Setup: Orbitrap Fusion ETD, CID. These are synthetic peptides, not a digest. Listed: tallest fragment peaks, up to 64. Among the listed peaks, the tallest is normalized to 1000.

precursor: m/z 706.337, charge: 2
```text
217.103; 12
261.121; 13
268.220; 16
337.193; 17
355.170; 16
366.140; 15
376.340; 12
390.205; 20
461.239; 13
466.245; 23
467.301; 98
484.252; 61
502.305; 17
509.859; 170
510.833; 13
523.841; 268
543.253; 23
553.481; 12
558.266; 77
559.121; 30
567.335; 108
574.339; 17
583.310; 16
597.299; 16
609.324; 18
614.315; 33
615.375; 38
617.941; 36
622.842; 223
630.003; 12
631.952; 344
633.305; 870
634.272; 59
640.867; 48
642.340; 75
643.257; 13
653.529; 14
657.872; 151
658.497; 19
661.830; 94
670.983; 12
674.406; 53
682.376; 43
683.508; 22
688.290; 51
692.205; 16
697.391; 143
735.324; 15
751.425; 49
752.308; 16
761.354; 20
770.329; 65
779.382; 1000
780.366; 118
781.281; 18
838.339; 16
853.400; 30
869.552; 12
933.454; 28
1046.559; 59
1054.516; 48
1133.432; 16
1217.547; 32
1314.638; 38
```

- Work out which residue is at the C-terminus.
  The residue is methionine (M).

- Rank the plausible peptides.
  PPYGQVHPGISEM (confident)

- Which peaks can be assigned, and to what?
  366.140 [y3] | 390.205 [b7++] | 543.253 [b5] | 633.305 [y6] | 642.340 [b6] | 779.382 [b7] | 933.454 [b9] | 1046.559 [b10] | 1054.516 [y10] | 1217.547 [y11] | 1314.638 [y12]

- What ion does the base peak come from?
  The peak at m/z 779.382 is assigned to b7, which represents the first 7 residues (PPYGQVH), charge 1+.